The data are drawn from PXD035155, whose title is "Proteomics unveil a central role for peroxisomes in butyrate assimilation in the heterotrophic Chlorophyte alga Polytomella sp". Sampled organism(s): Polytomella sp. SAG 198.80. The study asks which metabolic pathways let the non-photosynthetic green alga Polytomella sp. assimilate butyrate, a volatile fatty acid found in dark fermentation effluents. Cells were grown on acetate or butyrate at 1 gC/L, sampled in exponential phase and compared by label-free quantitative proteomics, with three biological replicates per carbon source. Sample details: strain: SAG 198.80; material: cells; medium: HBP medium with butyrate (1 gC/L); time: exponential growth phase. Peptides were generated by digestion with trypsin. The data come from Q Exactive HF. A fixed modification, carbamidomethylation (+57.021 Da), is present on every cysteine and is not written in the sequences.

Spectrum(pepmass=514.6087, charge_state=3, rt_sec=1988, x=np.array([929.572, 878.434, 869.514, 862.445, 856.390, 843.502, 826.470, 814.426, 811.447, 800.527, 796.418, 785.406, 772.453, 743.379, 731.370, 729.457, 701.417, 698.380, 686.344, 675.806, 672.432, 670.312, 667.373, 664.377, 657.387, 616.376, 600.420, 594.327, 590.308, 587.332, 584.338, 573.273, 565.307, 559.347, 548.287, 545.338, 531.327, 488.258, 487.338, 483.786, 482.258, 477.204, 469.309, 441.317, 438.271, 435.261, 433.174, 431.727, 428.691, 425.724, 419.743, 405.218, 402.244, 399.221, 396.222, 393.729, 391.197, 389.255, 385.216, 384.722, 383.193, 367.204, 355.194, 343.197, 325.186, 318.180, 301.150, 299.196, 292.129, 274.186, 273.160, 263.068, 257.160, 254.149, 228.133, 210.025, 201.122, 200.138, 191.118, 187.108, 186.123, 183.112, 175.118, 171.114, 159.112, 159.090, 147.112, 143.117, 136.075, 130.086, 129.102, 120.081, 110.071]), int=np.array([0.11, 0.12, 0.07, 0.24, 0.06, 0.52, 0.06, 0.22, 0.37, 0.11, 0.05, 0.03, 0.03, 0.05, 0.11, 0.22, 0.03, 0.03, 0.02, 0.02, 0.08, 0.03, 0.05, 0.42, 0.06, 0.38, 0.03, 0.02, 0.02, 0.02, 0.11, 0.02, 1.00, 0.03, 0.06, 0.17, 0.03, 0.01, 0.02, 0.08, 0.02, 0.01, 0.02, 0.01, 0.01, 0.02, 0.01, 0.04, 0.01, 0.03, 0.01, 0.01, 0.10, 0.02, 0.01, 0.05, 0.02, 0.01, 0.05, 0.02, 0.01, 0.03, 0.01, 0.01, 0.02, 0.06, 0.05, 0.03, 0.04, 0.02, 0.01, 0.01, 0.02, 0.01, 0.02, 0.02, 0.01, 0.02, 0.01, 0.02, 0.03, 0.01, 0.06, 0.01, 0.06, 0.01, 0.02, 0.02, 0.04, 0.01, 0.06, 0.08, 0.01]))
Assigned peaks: imm(F) at 120.081, imm(Y) at 136.075, int(LG-CO) at 143.117, int(LG) at 171.114, y_1 at 175.118, b_2 at 186.123, int(QV-CO) at 200.138, int(QV) at 228.133, y_2-NH3 at 257.160, int(DM(ox)) at 263.068, y_2 at 274.186, int(YQ) at 292.129, y_3-NH3 at 385.216, int(VYQ) at 391.197, int(LGLD) at 399.221, y_3 at 402.244, int(GLDM(ox)) at 433.174, a_5 at 441.317, b_5 at 469.309, y_4-NH3 at 548.287, y_4 at 565.307, b_6 at 584.338, y_5 at 664.377, b_7-CH4SO at 667.373, b_7 at 731.370, y_6 at 811.447, b_8 at 878.434
Match: GKLGLDM(ox)FVYQVR, very high
Modifications: oxidation on M7
Monoisotopic mass: 1540.8072 Da
Explained intensity: 44%
Source protein: Probable acetate kinase (PPAR00522_LOCUS19293, A0A7S0VF08)
Position in protein: 307-319
Precursor neutral mass: 1540.804 Da
Residues whose order the peaks leave open: G1-K2, L3-L5